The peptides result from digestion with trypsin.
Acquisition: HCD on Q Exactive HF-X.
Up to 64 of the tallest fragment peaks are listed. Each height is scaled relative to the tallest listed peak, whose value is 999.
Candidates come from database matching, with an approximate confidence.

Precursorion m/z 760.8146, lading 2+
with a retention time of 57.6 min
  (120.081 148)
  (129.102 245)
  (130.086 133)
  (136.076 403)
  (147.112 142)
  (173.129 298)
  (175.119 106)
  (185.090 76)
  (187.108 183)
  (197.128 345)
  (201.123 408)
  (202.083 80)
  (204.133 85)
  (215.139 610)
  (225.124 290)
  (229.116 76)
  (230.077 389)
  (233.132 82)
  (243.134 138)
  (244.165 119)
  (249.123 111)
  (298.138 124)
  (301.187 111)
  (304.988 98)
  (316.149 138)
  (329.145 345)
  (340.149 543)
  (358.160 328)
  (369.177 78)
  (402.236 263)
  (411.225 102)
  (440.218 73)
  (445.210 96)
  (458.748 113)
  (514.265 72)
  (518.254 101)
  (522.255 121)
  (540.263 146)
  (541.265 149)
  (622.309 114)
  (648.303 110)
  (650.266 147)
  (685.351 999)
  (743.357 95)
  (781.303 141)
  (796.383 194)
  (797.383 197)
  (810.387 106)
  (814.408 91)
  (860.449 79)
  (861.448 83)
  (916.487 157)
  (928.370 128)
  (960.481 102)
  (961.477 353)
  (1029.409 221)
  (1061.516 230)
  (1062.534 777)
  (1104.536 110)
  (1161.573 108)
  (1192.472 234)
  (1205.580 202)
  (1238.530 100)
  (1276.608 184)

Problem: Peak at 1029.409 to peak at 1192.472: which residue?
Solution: gap=163.063; residue=tyrosine (Y); residue mass=163.063

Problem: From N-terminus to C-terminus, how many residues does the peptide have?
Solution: 13 residues long.

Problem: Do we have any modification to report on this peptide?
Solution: No, there is none to report.

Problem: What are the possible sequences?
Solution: NDVYTFMSGDDEK
Certainty: 99%

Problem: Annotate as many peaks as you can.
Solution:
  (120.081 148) imm. F
  (129.102 245) y1-H2O
  (130.086 133) y1-NH3
  (136.076 403) imm. Y
  (147.112 142) y1
  (173.129 298) ?
  (175.119 106) ?
  (185.090 76) ?
  (187.108 183) ?
  (197.128 345) ?
  (201.123 408) ?
  (202.083 80) a2
  (204.133 85) ?
  (215.139 610) ?
  (225.124 290) ?
  (229.116 76) ?
  (230.077 389) b2
  (233.132 82) ?
  (243.134 138) ?
  (244.165 119) ?
  (249.123 111) ?
  (298.138 124) ?
  (301.187 111) ?
  (304.988 98) ?
  (316.149 138) ?
  (329.145 345) b3
  (340.149 543) ?
  (358.160 328) ?
  (369.177 78) ?
  (402.236 263) ?
  (411.225 102) ?
  (440.218 73) ?
  (445.210 96) ?
  (458.748 113) ?
  (514.265 72) ?
  (518.254 101) ?
  (522.255 121) ?
  (540.263 146) ?
  (541.265 149) ?
  (622.309 114) ?
  (648.303 110) ?
  (650.266 147) y6
  (685.351 999) ?
  (743.357 95) ?
  (781.303 141) y7
  (796.383 194) ?
  (797.383 197) ?
  (810.387 106) ?
  (814.408 91) ?
  (860.449 79) ?
  (861.448 83) ?
  (916.487 157) ?
  (928.370 128) y8
  (960.481 102) ?
  (961.477 353) ?
  (1029.409 221) y9
  (1061.516 230) ?
  (1062.534 777) ?
  (1104.536 110) ?
  (1161.573 108) ?
  (1192.472 234) y10
  (1205.580 202) ?
  (1238.530 100) ?
  (1276.608 184) ?

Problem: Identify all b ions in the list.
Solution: b2 and b3.

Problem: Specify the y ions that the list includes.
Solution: y1, y6, y7, y8, y9 and y10.